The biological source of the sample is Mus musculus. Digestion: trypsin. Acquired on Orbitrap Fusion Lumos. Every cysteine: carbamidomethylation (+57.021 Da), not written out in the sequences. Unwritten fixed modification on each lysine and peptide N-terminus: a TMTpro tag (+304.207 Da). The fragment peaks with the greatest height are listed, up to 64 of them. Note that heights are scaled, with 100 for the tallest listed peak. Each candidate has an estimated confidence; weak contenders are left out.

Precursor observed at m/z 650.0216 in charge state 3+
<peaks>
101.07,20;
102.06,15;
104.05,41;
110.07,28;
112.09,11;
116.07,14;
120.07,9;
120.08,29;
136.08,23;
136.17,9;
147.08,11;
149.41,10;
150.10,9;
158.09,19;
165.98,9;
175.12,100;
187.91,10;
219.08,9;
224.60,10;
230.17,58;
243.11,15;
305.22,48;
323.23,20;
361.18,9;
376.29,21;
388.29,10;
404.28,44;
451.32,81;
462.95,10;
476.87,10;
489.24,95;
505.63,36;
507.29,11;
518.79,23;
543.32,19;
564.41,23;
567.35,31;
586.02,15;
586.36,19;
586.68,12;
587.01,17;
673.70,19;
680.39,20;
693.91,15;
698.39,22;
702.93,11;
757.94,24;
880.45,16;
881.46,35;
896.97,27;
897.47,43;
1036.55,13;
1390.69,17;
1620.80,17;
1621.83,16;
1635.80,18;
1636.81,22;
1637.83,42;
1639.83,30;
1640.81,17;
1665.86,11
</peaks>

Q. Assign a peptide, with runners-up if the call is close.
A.
1. VYMVDKDQADR (0.99)

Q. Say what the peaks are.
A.
175.12: y1
361.18: y3
489.24: y4
518.79: y6²⁺
404.28: b1
567.35: b2
698.39: b3
158.09: y1-NH3
376.29: a1
101.07: imm(Q)
104.05: imm(M)
112.09: imm(R-NH3)
136.08: imm(Y)
305.22: whole tag

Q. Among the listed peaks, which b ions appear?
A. b1, b2 and b3.

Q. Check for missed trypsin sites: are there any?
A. 1 left uncut: after K6.

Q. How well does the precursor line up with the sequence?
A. The theoretical m/z is 650.0200, which gives an error of +2.5 ppm.

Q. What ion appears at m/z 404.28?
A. At m/z 404.28: b1, corresponding to the first residue (V), charge 1+.